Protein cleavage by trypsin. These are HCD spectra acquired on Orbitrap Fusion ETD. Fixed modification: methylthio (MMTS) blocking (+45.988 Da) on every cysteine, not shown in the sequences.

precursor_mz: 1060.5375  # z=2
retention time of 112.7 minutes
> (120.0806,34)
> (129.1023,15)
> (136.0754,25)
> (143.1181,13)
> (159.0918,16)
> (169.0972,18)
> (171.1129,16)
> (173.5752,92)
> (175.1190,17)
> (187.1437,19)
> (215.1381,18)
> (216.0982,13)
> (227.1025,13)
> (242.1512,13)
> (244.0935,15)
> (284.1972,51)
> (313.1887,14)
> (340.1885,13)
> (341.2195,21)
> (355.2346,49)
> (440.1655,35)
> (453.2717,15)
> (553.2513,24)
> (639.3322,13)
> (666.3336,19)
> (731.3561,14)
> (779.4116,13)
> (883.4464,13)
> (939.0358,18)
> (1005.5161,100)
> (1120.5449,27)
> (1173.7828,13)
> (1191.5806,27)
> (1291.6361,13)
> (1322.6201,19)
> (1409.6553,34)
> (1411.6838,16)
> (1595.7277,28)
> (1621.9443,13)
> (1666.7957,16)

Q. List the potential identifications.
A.
- GILAVAWSMADPELLLSCGK (confidence 99%)

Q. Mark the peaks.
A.
129.10 y1-H2O
143.12 a2
159.09 immonium W
171.11 b2
227.10 PE internal
242.15 AVA internal
284.20 b3
340.19 PEL internal
355.23 b4
440.17 y4
453.27 PELL internal
553.25 y5
666.33 y6
779.41 y7
1005.52 y9
1120.54 y10
1191.58 y11
1322.62 y12
1409.66 y13
1595.73 y14